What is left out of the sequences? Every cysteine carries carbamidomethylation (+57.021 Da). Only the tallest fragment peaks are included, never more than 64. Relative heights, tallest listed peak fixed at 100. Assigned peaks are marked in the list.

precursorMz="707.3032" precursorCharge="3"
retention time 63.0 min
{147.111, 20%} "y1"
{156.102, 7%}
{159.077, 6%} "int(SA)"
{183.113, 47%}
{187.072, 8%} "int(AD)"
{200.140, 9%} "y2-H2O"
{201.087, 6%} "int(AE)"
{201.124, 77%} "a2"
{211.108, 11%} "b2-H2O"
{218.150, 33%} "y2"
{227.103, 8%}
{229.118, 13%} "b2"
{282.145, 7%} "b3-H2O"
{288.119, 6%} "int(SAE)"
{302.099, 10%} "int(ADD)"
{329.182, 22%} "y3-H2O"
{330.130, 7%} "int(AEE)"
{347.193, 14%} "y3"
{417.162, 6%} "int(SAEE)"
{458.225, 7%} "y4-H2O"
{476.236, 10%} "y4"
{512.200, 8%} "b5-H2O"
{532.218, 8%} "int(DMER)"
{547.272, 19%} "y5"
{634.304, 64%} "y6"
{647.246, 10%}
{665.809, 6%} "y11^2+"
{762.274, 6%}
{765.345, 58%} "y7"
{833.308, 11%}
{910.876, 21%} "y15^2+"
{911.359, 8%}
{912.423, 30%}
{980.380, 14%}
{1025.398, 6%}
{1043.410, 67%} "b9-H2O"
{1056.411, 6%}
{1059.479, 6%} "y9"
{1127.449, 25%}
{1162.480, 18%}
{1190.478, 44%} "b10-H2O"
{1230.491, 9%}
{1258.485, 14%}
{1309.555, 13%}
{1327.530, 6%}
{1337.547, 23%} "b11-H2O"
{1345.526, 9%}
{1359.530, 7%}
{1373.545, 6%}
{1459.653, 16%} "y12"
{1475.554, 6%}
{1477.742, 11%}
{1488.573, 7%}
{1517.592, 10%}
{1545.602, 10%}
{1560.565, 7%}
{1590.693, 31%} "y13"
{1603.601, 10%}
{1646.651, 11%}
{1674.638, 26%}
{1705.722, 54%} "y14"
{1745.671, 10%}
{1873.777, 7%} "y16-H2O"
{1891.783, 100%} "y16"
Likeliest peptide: EVADDMERDFFMSAEEAK
Conf.: 0.99
Mods: none | Explained intensity: 69% | Bond coverage: 14 of 17 | From protein: ATP-dependent Clp protease proteolytic subunit (clpP, A0A0B7GTQ8) | Position in protein: 169-186 | Precursor neutral mass: 2118.888 Da | Order not shown by the fragments: E1-V2, R8-D9

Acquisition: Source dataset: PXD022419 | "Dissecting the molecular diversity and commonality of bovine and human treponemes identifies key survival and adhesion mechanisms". Sample conditions: organism: Treponema phagedenis; material: cell pellet. Proteolysis: trypsin. Spectra were acquired on Q Exactive.